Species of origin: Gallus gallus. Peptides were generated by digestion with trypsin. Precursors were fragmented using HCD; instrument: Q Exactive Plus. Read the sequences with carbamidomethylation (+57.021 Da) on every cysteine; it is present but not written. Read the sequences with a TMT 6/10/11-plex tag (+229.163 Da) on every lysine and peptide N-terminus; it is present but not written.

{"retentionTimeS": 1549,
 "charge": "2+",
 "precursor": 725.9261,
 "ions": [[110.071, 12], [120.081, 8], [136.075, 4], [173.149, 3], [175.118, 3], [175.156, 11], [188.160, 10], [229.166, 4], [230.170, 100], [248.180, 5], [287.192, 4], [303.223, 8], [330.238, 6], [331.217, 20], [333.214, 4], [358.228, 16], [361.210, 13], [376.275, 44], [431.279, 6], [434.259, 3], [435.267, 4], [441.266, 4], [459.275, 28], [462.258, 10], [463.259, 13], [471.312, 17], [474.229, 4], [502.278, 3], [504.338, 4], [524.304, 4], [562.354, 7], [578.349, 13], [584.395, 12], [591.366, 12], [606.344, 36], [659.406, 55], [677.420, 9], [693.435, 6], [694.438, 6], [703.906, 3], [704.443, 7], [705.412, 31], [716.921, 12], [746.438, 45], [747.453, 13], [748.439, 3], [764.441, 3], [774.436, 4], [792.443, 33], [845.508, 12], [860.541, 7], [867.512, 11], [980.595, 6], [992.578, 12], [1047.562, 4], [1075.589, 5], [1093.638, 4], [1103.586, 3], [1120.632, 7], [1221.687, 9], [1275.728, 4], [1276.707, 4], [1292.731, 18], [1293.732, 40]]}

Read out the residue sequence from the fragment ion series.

Given a precursor m/z of 725.9261 and a charge of 2+, the neutral mass equals 1449.838 Da.

Starting from water plus a proton (19.018), the y series reads from the C-terminus:
y1 376.275: +357.257 = K(+229.16)
y2 562.354: +186.079 = W
y3 659.406: +97.052 = P
y4 746.438: +87.032 = S
y5 845.508: +99.070 = V
y6 992.578: +147.070 = F
y7 1120.632: +128.054 = Q
What remains between the final y ion and the whole peptide (MH+)? 330.21 = T with the terminal +229.16

b ladder, starting at 1.007 for a proton, read from the N-terminus:
b1 331.217: +330.210 = T with the terminal +229.16
b2 459.275: +128.058 = Q
b3 606.344: +147.069 = F
b4 705.412: +99.068 = V
b5 792.443: +87.031 = S
Remaining mass between the last b ion and MH+ - H2O: 640.39 = a gap, not read here

The peptide that matches is TQFVSPWK, with a calculated mass of 1449.839 Da.

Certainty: very strong, 99%
Ion assignments: {"120.081": "imm F", "230.170": "intact tag", "303.223": "a1", "331.217": "b1", "376.275": "y1", "431.279": "a2", "441.266": "b2-H2O", "459.275": "b2", "562.354": "y2", "578.349": "a3", "606.344": "b3", "659.406": "y3", "677.420": "a4", "705.412": "b4", "716.921": "parent-H2O^2", "746.438": "y4", "774.436": "b5-H2O", "792.443": "b5", "845.508": "y5", "992.578": "y6", "1120.632": "y7"}
Probably co-isolated: QLIYLSQK (2+), giving b2 471.312, b3 584.395, y3 591.366, b5 860.541, y5 867.512, y6 980.595